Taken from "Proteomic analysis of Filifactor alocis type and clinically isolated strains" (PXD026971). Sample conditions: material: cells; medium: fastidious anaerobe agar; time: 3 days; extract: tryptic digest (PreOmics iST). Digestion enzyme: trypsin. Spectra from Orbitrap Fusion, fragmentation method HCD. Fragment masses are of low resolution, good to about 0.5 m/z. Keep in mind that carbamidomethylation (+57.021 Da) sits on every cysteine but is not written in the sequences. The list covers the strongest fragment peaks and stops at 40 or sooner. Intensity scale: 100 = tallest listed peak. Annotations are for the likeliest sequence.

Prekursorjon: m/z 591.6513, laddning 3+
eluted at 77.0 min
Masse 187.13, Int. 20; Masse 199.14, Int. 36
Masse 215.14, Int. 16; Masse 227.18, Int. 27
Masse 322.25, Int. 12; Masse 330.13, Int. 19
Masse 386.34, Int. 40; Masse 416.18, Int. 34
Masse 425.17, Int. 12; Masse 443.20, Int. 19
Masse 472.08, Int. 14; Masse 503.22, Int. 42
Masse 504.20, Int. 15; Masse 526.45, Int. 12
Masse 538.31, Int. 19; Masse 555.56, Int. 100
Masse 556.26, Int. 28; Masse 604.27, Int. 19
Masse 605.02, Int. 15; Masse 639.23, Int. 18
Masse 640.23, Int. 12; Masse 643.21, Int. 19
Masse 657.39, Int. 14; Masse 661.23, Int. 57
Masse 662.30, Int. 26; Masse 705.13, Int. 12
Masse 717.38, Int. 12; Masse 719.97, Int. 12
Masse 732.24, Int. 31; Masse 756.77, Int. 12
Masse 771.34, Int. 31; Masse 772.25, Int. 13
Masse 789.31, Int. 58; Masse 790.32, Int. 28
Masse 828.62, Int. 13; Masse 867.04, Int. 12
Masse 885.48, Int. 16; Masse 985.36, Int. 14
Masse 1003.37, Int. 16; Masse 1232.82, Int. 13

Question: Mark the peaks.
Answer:
mz,ion
416.18,y4+
503.22,y5+
604.27,y6+
661.23,y7+
732.24,y8+
789.31,y9+
1003.37,y11+
227.18,b2+
443.20,b4+
556.26,b5+
657.39,b6+
885.48,b8+
756.77,b16++
643.21,y7-H2O+
425.17,b4-H2O+
538.31,b5-H2O+
639.23,b6-H2O+
199.14,a2+
504.20,y5+ isotope
662.30,y7+ isotope
790.32,y9+ isotope

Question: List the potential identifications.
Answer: ILDTITIDVGAGTSGPSR
Estimated confidence: 99%

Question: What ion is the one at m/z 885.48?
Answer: m/z 885.48 corresponds to b8+, i.e. the first 8 residues (ILDTITID), charge 1+.

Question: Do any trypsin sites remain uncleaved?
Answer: Zero.

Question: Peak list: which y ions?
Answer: y4, y5, y6, y7, y8, y9 and y11.

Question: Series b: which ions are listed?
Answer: b2, b4, b5, b6, b8 and b16.